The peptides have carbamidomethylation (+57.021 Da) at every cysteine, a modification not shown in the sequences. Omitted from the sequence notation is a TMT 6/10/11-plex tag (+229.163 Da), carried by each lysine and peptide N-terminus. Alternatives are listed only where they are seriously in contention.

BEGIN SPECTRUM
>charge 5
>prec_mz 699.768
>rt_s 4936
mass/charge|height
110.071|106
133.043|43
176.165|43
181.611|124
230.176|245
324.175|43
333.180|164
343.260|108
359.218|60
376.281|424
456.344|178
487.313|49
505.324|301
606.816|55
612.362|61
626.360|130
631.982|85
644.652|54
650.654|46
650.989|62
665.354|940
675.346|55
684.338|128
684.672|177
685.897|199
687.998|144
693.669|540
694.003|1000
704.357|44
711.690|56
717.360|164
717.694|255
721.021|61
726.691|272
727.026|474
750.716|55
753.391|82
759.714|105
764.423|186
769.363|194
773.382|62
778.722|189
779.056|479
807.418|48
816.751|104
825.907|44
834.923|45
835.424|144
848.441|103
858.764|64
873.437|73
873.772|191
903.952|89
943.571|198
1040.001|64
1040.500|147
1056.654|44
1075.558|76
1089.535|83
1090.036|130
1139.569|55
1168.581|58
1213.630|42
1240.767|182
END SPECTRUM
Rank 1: EVFQDLNHHGVYHSGEVVGLGNLVCEK, 0.99
Modifications: only the fixed ones
Chemical formula: C149[13C]8H242N40[15N]2O46S
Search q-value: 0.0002
Source protein: Uncharacterized protein YbeL (ybeL, P0AAU1)
Residues: 103-129
Taxon: Escherichia coli
Residues the ladder does not order: V2-D5, L6-N7, G10-V11, H13-G15, L20-G21
Annotation:
110.071	H immonium
133.043	C(cam) immonium
324.175	y3-H2O^2+
333.180	y3^2+
359.218	b1
376.281	y1
487.313	y2-H2O
505.324	y2
606.816	b8^2+
650.654	b15^3+
650.989	b15^3+ 13C
665.354	y3
675.346	b9^2+
693.669	b16^3+
694.003	b16^3+ 13C
726.691	b17^3+
727.026	b17^3+ 13C
753.391	b11^2+
759.714	b18^3+
764.423	y4
778.722	b19^3+
779.056	b19^3+ 13C
807.418	y20^3+
834.923	b12^2+
835.424	b21^3+
848.441	b5
873.437	b22^3+
873.772	b22^3+ 13C
1040.001	b16^2+
1040.500	b16^2+ 13C
1075.558	b7
1089.535	b17^2+
1090.036	b17^2+ 13C

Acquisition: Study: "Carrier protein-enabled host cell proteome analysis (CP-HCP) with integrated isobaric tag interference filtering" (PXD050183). The sample comes from Escherichia coli. Experimental condition: strain: DH5-alpha; material: cell lysate digest; medium: LB broth. Digestion was done with trypsin. How were the spectra acquired? On Orbitrap Fusion, using HCD.